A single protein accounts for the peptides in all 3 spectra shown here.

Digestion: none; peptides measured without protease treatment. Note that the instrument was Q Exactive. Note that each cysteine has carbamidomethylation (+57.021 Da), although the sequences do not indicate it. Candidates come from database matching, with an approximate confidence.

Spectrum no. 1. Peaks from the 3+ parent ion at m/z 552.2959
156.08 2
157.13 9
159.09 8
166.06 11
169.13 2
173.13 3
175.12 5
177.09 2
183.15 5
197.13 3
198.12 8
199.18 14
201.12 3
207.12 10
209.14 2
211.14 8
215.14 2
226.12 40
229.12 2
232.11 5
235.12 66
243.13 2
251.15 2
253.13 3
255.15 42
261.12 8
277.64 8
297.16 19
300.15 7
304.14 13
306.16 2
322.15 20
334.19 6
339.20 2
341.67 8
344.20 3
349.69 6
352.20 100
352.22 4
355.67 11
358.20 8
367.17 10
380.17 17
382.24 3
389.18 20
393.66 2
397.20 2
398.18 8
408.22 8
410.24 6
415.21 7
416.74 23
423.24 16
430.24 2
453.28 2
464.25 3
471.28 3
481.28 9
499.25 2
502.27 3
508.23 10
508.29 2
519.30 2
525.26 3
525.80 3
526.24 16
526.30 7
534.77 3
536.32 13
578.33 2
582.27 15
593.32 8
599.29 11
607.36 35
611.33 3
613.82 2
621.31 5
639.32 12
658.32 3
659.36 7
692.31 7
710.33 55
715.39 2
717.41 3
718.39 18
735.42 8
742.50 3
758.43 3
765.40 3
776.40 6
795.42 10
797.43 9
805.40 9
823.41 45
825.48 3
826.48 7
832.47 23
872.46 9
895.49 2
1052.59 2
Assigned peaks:
255.15,y2
352.20,y3
423.24,y4
536.32,y5
607.36,y6
735.42,y7
832.47,y8
416.74,y8++
322.15,b3
582.27,b5
710.33,b6
355.67,b6++
823.41,b7
334.19,y3-H2O
718.39,y7-NH3
408.22,y8-NH3++
304.14,b3-H2O
692.31,b6-H2O
805.40,b7-H2O
795.42,a7
183.15,internal LP-CO
198.12,internal PQ-CO
207.12,internal PH-CO
211.14,internal LP
226.12,internal PQ
235.12,internal PH
261.12,internal PY
297.16,internal PQA
306.16,internal APH
339.20,internal QLP
389.18,internal PYQ
398.18,internal HPY
410.24,internal LPQA
481.28,internal PQALA
502.27,internal PYQL
526.24,internal HPYQ
578.33,internal PQALAP
Possible sequences:
* SPHPYQLPQALAPHV (high)

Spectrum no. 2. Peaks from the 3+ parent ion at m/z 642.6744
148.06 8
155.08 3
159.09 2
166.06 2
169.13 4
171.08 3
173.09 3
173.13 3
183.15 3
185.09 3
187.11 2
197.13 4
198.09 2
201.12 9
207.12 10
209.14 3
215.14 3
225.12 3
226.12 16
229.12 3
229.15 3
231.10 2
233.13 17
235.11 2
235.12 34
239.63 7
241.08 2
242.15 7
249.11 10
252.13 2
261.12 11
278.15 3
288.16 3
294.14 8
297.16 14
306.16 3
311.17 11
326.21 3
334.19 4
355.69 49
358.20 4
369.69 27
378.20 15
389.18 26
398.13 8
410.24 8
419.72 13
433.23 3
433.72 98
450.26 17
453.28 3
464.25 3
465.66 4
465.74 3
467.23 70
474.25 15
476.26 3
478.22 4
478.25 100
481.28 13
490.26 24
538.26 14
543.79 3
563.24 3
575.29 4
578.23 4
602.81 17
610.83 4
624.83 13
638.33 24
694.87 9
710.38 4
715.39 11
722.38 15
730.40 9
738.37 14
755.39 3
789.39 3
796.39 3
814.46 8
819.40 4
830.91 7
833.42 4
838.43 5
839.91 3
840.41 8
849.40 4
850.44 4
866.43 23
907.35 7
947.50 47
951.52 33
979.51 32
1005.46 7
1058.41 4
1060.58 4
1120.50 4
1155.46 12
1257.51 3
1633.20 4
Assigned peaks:
467.23,y4
538.26,y5
722.38,y7
850.44,y8
947.50,y9
474.25,y9++
1060.58,y10
478.25,b4
239.63,b4++
288.16,b5++
738.37,b6
369.69,b6++
866.43,b7
433.72,b7++
979.51,b8
490.26,b8++
602.81,b10++
638.33,b11++
694.87,b12++
730.40,b13++
833.42,y8-NH3
465.74,y9-NH3++
849.40,b7-NH3
450.26,a4
710.38,a6
838.43,a7
951.52,a8
185.09,internal SP
207.12,internal PH-CO
226.12,internal PQ
233.13,internal PY-CO
235.12,internal PH
242.15,internal QL
261.12,internal PY
297.16,internal PQA
306.16,internal APH
334.19,internal PHV
389.18,internal PYQ
410.24,internal LPQA
481.28,internal PQALA
Possible sequences:
* RSPHPYQLPQALAPHVD (high)

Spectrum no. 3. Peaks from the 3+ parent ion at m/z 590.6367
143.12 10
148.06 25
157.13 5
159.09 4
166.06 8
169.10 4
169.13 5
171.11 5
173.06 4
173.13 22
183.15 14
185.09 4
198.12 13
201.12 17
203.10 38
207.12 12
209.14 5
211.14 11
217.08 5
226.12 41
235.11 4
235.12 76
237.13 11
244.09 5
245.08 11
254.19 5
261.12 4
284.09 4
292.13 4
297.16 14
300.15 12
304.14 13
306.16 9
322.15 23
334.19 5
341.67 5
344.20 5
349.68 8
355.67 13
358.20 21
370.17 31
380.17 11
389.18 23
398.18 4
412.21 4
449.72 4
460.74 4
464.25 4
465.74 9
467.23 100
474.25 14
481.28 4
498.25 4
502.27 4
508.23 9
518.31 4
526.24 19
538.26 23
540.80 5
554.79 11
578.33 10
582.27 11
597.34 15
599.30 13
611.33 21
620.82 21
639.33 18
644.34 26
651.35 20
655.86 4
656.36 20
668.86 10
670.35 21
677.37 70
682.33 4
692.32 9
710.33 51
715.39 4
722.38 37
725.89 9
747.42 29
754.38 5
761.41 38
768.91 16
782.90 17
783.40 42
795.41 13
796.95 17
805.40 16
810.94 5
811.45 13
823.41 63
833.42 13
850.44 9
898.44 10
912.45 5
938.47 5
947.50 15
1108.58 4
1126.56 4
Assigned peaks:
370.17,y3
467.23,y4
538.26,y5
651.35,y6
722.38,y7
850.44,y8
947.50,y9
474.25,y9++
185.09,b2
322.15,b3
582.27,b5
710.33,b6
355.67,b6++
823.41,b7
412.21,b7++
460.74,b8++
833.42,y8-NH3
465.74,y9-NH3++
304.14,b3-H2O
692.32,b6-H2O
805.40,b7-H2O
682.33,a6
795.41,a7
297.16,internal PQA
306.16,internal APH
334.19,internal PHV
389.18,internal PYQ
398.18,internal HPY
481.28,internal PQALA
502.27,internal PYQL
526.24,internal HPYQ
578.33,internal PQALAP
Possible sequences:
* SPHPYQLPQALAPHVD (high)

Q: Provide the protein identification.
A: Tripeptidyl-peptidase 1 (Tpp1, O89023, Mus musculus).

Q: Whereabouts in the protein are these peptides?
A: RSPHPYQLPQALAPHVD (152-168), SPHPYQLPQALAPHV (153-167), SPHPYQLPQALAPHVD (153-168).

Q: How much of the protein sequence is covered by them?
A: 17 of 562 residues covered (3%).